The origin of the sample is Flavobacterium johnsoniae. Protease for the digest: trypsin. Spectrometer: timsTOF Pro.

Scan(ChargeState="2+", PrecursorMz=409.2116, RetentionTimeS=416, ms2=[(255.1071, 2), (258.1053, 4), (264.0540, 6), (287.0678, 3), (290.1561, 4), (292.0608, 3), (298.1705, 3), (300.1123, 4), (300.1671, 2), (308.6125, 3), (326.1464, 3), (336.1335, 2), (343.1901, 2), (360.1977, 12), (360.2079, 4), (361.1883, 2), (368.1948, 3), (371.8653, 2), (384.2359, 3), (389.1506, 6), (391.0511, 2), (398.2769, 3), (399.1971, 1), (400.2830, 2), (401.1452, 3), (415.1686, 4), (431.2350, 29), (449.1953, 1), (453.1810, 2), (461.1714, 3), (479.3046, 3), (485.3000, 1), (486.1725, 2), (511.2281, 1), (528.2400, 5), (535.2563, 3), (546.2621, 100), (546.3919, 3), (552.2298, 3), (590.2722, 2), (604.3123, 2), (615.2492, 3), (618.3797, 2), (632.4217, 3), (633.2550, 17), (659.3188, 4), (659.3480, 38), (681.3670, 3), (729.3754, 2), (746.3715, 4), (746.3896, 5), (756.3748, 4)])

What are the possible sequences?
1. ASIDAANR (prob. 0.99)

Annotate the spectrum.
546.2621 (y5) | 659.3480 (y6) | 431.2350 (y4) | 360.1977 (y3) | 746.3715 (y7) | 258.1053 (internal DAA)

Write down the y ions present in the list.
y3, y4, y5, y6 and y7.

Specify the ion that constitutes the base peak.
What appears at m/z 546.2621 is y5, namely the last 5 residues (DAANR), charge 1+.

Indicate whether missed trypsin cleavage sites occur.
Count: 0.